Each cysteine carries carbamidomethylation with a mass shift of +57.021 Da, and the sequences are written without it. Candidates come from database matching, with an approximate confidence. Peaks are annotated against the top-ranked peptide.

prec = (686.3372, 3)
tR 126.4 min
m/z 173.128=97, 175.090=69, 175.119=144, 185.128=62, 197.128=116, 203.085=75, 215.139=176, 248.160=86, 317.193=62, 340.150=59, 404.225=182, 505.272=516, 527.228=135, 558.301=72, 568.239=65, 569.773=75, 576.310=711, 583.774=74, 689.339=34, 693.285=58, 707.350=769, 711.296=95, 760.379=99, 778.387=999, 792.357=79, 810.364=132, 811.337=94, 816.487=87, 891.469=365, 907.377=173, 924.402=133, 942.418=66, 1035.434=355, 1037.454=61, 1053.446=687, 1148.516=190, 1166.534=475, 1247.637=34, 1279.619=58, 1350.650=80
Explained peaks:
175.09  internal AM-CO
175.12  y1
185.13  internal LA
203.09  internal AM
215.14  a2
317.19  y3
340.15  b3-H2O
404.23  y4
505.27  y5
527.23  b9²⁺
558.30  y6-H2O
576.31  y6
583.77  b10²⁺
689.34  y7-H2O
693.29  b6-H2O
707.35  y7
711.30  b6
760.38  y8-H2O
778.39  y8
792.36  b7-H2O
810.36  b7
891.47  y9
907.38  b8-H2O
1035.43  b9-H2O
1053.45  b9
1148.52  b10-H2O
1166.53  b10
1247.64  y12
1279.62  b11
1350.65  b12
Assignment: EIDSEHVDQILAMATSAAR (confidence 0.99)
Mods: none
Monoisotopic mass: 2055.9895 Da
Explained intensity: 89%
Bonds covered: 11 of 18
Protein match: Ppx/GppA phosphatase N-terminal domain-containing protein (B9G79_17935, A0A1Z3NCW8)
Protein positions: 67-85
Precursor neutral mass: 2055.990 Da
Order not fixed by the main ion series: E1-H6, D8-Q9

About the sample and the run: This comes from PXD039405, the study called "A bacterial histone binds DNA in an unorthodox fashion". Experimental condition: organism: Bdellovibrio bacteriovorus; material: cells; extract: whole cell extract; method: Q Exactive, HCD, 120 min gradient. Protease: trypsin. For these spectra the fragmentation method was HCD.